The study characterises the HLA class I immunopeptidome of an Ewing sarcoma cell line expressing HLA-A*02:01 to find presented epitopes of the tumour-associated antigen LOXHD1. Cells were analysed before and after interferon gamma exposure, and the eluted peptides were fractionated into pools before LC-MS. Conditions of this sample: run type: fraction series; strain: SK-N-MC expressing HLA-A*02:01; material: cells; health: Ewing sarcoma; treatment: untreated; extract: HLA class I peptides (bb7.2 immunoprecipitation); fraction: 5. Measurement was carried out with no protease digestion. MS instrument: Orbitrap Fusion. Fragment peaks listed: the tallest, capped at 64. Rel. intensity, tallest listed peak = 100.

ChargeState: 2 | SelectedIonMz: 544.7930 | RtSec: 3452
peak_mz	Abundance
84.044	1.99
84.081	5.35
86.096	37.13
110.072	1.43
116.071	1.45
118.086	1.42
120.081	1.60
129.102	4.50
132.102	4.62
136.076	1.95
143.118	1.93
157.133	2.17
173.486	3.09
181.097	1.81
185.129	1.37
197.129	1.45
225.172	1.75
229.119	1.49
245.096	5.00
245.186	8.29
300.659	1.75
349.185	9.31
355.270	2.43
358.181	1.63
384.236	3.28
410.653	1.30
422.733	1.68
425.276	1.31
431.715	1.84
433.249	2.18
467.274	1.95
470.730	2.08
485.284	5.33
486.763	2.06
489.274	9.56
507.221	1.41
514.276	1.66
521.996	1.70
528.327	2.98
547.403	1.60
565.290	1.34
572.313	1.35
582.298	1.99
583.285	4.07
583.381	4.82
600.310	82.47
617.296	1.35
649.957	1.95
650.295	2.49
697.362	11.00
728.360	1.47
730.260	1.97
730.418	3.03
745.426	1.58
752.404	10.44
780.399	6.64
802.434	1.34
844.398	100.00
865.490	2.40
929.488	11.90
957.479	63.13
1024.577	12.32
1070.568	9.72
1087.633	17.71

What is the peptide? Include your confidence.
1) RLNTDPM[+15.9949]LL [99%]

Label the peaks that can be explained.
86.096: immonium L/I; 132.102: y1+; 245.096: int PM[+15.9949]; 245.186: y2+; 300.659: b5++; 349.185: b6++; 358.181: int PM[+15.9949]L; 384.236: b3+; 425.276: y4-CH4SO+; 467.274: b4-H2O+; 470.730: b8-NH3++; 485.284: b4+; 489.274: y4+; 572.313: a5+; 582.298: b5-H2O+; 583.285: b5-NH3+; 600.310: b5+; 697.362: b6+; 780.399: b7-CH4SO+; 844.398: b7+; 929.488: a8+; 957.479: b8+